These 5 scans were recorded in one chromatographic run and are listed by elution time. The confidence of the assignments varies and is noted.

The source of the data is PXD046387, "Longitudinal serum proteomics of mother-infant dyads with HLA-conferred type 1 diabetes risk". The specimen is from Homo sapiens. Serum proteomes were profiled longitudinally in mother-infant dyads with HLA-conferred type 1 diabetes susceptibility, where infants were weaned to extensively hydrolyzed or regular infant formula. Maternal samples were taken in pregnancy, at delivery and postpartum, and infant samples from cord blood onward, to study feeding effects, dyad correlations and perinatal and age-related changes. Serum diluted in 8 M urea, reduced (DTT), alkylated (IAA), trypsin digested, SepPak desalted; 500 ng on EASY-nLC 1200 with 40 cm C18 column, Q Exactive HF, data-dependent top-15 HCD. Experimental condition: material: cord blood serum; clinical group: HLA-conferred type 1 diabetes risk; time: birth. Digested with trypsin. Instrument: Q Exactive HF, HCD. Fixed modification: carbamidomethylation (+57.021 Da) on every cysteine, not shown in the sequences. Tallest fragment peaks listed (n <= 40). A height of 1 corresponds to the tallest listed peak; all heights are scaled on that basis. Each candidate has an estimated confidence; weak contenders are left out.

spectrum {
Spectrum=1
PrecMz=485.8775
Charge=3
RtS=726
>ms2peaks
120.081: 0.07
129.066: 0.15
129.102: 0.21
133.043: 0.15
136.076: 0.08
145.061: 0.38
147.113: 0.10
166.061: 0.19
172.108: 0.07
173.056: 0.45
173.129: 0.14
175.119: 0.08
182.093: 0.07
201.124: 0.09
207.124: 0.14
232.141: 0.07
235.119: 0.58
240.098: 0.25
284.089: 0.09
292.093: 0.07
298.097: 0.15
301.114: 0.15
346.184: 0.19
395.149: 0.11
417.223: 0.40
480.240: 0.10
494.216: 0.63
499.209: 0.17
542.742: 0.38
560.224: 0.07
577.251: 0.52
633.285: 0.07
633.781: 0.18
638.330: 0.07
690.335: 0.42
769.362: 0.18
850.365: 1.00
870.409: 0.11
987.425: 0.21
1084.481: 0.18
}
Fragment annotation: {"y1 +R": 175.12, "y2 +G": 232.14, "y3 +N": 346.18, "y4 +A": 417.22, "y5 +C": 577.25, "y6 +I": 690.34, "y7 +C": 850.37, "y8 +H": 987.43, "y8²⁺": 494.22, "y9 +P": 1084.48, "y9²⁺": 542.74, "b1 +(+43.01)-E": 173.06, "b2 +Q": 301.11, "y5-NH3": 560.22, "y11-NH3²⁺": 633.78, "b2-NH3": 284.09, "a1": 145.06, "internal-PH-CO": 207.12, "internal-PH": 235.12, "internal-HC": 298.10, "internal-PHC": 395.15, "immonium C(cam)": 133.04}
Proposed sequence: (+43.01)-EQAPHCICANGR - strong
Error: -2.5 ppm; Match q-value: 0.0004

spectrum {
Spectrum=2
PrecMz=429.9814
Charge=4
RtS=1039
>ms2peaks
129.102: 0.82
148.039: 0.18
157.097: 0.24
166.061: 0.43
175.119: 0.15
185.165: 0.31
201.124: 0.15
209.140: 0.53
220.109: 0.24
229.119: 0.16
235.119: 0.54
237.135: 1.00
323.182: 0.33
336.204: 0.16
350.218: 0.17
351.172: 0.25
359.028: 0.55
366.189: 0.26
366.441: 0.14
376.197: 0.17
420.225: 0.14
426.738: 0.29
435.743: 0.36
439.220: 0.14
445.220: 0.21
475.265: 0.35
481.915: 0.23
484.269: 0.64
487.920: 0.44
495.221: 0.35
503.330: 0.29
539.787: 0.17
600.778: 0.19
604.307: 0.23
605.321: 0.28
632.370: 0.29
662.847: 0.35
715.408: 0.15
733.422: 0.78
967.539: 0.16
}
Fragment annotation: {"y4": 503.33, "y5 +E": 632.37, "y6 +T": 733.42, "y7²⁺ +H": 435.74, "y8 +P": 967.54, "y8²⁺": 484.27, "y8³⁺": 323.18, "y11²⁺ +VEE": 662.85, "y12³⁺ +H": 487.92, "y12⁴⁺": 366.19, "b1 +(+43.01)-L": 157.10, "y6-H2O": 715.41, "y7-H2O²⁺": 426.74, "y8-H2O²⁺": 475.27, "y9-H2O²⁺": 539.79, "y10-H2O²⁺": 604.31, "a1": 129.10, "internal-TV": 201.12, "internal-VH-CO": 209.14, "internal-VE": 229.12, "internal-PH": 235.12, "internal-VH": 237.14, "internal-VHV": 336.20, "internal-HVEE": 495.22, "y12⁴⁺ isotope": 366.44}
Proposed sequence: (+43.01)-LVHVEEPHTETVRK - moderate

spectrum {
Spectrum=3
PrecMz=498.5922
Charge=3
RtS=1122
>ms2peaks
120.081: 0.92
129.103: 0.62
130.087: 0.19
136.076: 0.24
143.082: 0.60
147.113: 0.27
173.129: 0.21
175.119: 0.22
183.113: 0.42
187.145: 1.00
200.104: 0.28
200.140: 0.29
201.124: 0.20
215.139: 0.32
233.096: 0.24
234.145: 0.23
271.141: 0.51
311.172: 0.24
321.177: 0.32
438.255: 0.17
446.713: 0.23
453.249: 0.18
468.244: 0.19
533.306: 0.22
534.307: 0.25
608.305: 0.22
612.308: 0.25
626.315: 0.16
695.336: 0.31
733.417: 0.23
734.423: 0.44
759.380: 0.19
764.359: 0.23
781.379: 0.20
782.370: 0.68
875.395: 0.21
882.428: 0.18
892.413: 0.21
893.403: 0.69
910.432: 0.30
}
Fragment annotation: {"y1 +K": 147.11, "y2 +S": 234.15, "y3 +S": 321.18, "y4 +F": 468.24, "y6 +GT": 626.32, "y7 +S(-18.01)": 695.34, "y8 +S": 782.37, "y9 +Q": 910.43, "b2 +AA": 143.08, "b3 +Q": 271.14, "y1-H2O": 129.10, "y1-NH3": 130.09, "y6-H2O": 608.31, "y8-H2O": 764.36, "y9-H2O": 892.41, "y9-NH3": 893.40, "y9-H2O²⁺": 446.71, "b5-H2O": 453.25, "internal-VT-CO": 173.13, "internal-VT-H2O": 183.11, "internal-TI-CO": 187.15, "internal-AQ": 200.10, "internal-VT": 201.12, "internal-TI": 215.14, "immonium F": 120.08}
Proposed sequence: AAQVTIQSS(-18.01)GTFSSK - weak; or AAQVTIQSSGT(-18.01)FSSK - very weak

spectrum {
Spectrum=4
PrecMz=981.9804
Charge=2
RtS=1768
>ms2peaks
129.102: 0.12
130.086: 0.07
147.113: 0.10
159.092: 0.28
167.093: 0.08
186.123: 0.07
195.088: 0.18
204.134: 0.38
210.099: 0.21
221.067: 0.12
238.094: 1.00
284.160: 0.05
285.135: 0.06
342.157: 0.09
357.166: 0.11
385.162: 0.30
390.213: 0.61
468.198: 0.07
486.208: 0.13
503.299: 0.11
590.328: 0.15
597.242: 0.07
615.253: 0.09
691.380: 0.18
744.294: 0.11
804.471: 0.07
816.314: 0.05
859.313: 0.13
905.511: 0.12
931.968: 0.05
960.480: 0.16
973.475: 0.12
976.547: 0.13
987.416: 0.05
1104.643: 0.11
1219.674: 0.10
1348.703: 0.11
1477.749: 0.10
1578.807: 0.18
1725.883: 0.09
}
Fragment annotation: {"y1 +K": 147.11, "y2 +G": 204.13, "y3 +W": 390.21, "y4 +L": 503.30, "y5 +S": 590.33, "y6 +T": 691.38, "y8 +TI": 905.51, "y9 +A": 976.55, "y10 +K": 1104.64, "y11 +D": 1219.67, "y12 +E": 1348.70, "y13 +E": 1477.75, "y14 +T": 1578.81, "y15 +F": 1725.88, "y16²⁺ +H": 931.97, "b2 +(+43.01)-GH": 238.09, "b3 +F": 385.16, "b4 +T": 486.21, "b5 +E": 615.25, "b6 +E": 744.29, "b8 +DK": 987.42, "y1-H2O": 129.10, "y1-NH3": 130.09, "y2-H2O": 186.12, "b4-H2O": 468.20, "b5-H2O": 597.24, "a2": 210.10, "a3": 357.17, "precursor-NH3²⁺": 973.48, "internal-HF": 285.14, "immonium W": 159.09}
Proposed sequence: (+43.01)-GHFTEEDKATITSLWGK - strong
Error: -1.0 ppm; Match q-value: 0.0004

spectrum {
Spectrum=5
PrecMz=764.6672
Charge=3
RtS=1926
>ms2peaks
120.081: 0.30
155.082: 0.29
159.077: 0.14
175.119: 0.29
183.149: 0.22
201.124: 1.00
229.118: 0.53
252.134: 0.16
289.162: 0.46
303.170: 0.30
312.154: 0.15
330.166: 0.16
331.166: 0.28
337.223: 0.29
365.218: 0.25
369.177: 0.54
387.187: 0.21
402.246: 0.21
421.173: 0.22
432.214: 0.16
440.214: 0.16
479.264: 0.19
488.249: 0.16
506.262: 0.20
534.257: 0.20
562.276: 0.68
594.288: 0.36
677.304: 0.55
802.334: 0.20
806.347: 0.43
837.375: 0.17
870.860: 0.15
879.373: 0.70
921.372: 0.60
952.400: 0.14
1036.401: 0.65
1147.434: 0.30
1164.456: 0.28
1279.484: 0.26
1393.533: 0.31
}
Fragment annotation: {"y1 +R": 175.12, "y2 +N": 289.16, "y3 +I": 402.25, "y4 +C": 562.28, "y5 +D": 677.30, "y6 +E": 806.35, "y7 +N(+0.98)": 921.37, "y8 +D": 1036.40, "y9 +Q": 1164.46, "y10 +D": 1279.48, "y11 +N": 1393.53, "y13²⁺ +PL": 802.33, "y15²⁺ +PG": 879.37, "b2 +DL": 229.12, "b3 +T": 330.17, "b4 +G": 387.19, "b5 +F": 534.26, "y9-NH3": 1147.43, "y15-NH3²⁺": 870.86, "b3-H2O": 312.15, "b4-H2O": 369.18, "a2": 201.12, "a5": 506.26, "internal-PG": 155.08, "internal-TG": 159.08, "internal-PGP": 252.13, "internal-PGPL": 365.22, "internal-PLND": 440.21, "internal-PGPLN": 479.26, "internal-PGPLND": 594.29, "immonium F": 120.08}
Proposed sequence: DLTGFPGPLNDQDN(+0.98)EDCINR via the M+1 peak - strong